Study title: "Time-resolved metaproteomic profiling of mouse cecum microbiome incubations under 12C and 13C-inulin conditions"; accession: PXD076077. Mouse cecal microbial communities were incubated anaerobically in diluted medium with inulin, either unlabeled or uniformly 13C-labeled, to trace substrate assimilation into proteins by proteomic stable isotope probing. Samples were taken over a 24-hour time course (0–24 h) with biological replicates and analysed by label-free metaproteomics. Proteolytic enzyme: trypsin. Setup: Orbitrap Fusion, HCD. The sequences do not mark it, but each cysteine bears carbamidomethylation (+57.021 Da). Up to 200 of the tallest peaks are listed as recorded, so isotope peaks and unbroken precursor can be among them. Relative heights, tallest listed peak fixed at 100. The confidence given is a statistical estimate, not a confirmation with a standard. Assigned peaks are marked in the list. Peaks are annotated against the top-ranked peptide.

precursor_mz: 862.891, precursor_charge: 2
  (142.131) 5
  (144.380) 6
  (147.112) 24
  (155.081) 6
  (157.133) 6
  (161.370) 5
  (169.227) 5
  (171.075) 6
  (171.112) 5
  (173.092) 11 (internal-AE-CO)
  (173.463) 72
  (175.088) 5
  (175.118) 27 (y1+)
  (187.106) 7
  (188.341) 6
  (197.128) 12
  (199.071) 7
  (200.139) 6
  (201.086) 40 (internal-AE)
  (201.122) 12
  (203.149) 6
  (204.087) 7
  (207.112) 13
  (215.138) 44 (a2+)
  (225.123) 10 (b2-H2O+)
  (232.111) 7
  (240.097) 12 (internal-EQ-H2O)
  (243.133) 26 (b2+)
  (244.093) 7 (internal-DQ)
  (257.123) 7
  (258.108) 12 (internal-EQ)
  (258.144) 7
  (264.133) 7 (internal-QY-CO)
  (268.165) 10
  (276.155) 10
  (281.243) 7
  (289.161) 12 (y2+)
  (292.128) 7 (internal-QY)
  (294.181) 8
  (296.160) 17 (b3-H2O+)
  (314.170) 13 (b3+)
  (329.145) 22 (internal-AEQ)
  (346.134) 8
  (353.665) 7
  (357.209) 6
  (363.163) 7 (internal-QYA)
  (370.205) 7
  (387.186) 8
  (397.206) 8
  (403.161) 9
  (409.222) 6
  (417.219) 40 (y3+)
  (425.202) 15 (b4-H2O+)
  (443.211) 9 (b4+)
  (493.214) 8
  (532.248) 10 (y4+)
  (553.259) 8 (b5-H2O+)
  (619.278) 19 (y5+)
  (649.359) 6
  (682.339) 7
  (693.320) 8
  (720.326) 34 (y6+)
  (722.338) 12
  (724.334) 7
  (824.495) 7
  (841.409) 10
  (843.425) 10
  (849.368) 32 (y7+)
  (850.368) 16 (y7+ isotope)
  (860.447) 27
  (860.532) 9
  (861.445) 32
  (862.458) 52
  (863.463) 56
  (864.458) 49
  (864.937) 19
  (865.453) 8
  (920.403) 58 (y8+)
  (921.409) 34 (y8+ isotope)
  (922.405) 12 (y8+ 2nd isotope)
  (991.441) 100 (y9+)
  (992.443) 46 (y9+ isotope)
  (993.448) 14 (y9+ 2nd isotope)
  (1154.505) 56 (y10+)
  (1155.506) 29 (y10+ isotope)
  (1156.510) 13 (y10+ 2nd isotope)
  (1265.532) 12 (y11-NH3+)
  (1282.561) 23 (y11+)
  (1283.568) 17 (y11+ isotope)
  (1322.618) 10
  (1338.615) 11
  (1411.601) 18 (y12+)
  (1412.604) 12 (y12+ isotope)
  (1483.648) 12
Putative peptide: ELAEQYAAETSDQNR
Confidence in the match: firm, 99%
Modified residues: none; Theoretical neutral mass: 1723.7649 Da; Matched intensity: 56%; Backbone bonds with an ion: 13 of 14; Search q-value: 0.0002